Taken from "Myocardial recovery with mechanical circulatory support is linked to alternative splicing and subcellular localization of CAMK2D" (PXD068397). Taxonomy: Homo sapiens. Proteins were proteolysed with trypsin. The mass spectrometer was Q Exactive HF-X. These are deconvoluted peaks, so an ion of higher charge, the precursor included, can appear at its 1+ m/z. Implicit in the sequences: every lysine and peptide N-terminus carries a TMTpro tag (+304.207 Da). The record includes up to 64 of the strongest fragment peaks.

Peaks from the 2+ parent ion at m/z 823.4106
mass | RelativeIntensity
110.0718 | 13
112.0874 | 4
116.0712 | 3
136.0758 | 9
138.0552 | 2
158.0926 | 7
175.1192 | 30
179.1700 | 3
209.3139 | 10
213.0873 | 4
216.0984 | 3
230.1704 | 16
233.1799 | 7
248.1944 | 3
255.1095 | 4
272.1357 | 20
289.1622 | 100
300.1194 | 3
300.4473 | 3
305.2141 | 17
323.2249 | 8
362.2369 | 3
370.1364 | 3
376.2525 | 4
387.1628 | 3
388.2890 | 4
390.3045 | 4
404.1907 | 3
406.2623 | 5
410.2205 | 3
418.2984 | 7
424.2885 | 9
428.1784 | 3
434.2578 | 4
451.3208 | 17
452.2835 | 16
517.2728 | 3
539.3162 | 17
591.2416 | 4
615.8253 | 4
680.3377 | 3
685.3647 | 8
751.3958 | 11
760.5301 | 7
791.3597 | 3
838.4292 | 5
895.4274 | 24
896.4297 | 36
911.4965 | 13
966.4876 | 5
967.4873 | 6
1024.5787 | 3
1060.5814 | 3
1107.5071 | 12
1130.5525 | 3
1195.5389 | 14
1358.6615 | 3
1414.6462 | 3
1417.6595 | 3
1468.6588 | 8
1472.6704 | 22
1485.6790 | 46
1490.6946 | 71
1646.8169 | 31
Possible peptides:
- FSPDSQYIDNR (0.99)
Modified residues: only the fixed ones
Elemental formula: C66[13C]7H109N17[15N]2O24
Intensity explained: 43%
Backbone bonds with an ion: 9 of 10
Protein's organism: Homo sapiens
Ion assignments:
  175.12 y1+
  289.16 y2+
  404.19 y3+
  517.27 y4+
  680.34 y5+
  895.43 y7+
  1107.51 y9+
  452.28 b1+
  539.32 b2+
  751.40 b4+
  838.43 b5+
  966.49 b6+
  158.09 y1-NH3+
  272.14 y2-NH3+
  387.16 y3-NH3+
  424.29 a1+
  300.12 int SPD
  428.18 int PDSQ
  591.24 int PDSQY
  112.09 imm(R-NH3)
  136.08 imm(Y)
  305.21 cleaved tag
  967.49 b6+ isotope